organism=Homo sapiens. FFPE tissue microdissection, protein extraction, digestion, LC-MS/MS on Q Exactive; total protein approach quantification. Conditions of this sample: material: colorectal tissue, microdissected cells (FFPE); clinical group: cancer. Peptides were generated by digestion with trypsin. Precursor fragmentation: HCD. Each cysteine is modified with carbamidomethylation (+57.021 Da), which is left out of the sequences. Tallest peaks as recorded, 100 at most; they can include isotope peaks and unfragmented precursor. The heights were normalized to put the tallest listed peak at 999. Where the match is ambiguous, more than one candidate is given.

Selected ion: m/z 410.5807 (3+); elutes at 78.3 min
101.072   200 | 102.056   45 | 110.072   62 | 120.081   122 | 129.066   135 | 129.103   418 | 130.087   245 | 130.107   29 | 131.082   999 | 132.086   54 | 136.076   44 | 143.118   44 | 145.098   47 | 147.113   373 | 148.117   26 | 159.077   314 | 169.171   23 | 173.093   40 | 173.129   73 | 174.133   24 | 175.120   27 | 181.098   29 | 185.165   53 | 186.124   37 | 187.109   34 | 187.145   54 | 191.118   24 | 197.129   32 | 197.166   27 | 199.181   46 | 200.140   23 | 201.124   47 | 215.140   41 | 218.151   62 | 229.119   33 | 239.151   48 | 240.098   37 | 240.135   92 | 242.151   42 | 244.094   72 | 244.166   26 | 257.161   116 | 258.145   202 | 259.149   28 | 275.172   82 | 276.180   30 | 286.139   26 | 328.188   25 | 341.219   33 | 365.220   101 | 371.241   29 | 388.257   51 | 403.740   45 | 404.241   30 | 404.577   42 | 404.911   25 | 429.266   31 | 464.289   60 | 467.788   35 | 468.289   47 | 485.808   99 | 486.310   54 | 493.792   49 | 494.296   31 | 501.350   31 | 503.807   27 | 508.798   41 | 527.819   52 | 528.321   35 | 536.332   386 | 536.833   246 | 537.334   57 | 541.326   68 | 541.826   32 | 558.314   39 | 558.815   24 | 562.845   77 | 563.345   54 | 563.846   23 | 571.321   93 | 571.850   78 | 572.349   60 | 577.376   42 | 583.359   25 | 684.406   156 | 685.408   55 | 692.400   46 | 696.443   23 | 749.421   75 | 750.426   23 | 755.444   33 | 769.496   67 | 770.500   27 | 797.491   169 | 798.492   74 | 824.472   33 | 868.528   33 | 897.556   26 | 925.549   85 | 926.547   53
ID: SATLRAELLQK 99%
Monoisotopic mass: 1228.7139 Da | Error: +5.1 ppm | Organism: Homo sapiens | Observed mass: 1228.720 Da | Residues whose order the peaks leave open: R5-L8
Peak identities: Imm-Q 101.072 | Imm-E 102.056 | y1-H2O 129.103 | y1-NH3 130.087 | y1-H2O M+1 130.107 | a2 131.082 | a2 M+1 132.086 | int. AT-CO 145.098 | y1 147.113 | y1 M+1 148.117 | b2 159.077 | int. AT 173.093 | int. TL-CO 187.145 | int. TL-H2O 197.129 | int. TL 215.140 | int. LQ 242.151 | y2-H2O 257.161 | y2-NH3 258.145 | y2-NH3 M+1 259.149 | y2 275.172 | int. TLR 371.241 | y3 388.257 | p-H2O+++ 404.577 | p-H2O+++ M+1 404.911 | y7++ 429.266 | y8++ 485.808 | y8++ M+1 486.310 | y9-NH3++ 527.819 | y9-NH3++ M+1 528.321 | y9++ 536.332 | y9++ M+1 536.833 | y9++ M+2 537.334 | y10-H2O++ 562.845 | y10-H2O++ M+1 563.345 | y10-H2O++ M+2 563.846 | y10++ 571.850 | y10++ M+1 572.349 | b8-H2O 824.472